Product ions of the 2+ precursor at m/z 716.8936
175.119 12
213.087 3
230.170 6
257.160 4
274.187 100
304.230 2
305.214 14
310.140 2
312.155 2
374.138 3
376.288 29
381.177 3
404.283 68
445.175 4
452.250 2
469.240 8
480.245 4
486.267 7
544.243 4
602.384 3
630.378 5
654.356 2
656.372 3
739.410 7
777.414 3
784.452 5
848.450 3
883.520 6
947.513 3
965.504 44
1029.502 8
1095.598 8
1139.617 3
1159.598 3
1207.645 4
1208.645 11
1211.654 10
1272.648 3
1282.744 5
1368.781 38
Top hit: (tmtpro)-VPEM(ox)AVPDVR
P(correct): 99%
Not ruled out: none in contention
Molecular formula: C56[13C]7H106N14[15N]2O19S; Explained intensity: 79%; Taxon: Mus musculus; Order taken from the database: P2-E3, P7-D8
Peaks accounted for: 175.119 y1, 274.187 y2, 486.267 y4, 656.372 y6, 1029.502 y9, 404.283 b1, 630.378 b3, 777.414 b4, 848.450 b5, 947.513 b6, 1159.598 b8, 257.160 y2-17, 469.240 y4-17, 739.410 y7-64, 965.504 y9-64, 784.452 b5-64, 883.520 b6-64, 1095.598 b8-64, 376.288 a1, 602.384 a3, 213.087 int PD, 312.155 int VPD, 374.138 int PEM(ox), 445.175 int PEM(ox)A, 544.243 int PEM(ox)AV, 305.214 cleaved tag

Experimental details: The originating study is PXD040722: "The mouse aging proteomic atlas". Sample origin: Mus musculus. Conditions of this sample: strain: C57BL/6J; genotype: wild type; mixed in run: ages 6, 15, 24 and 30 months. enzyme=trypsin. MS/MS acquired on Orbitrap Fusion Lumos.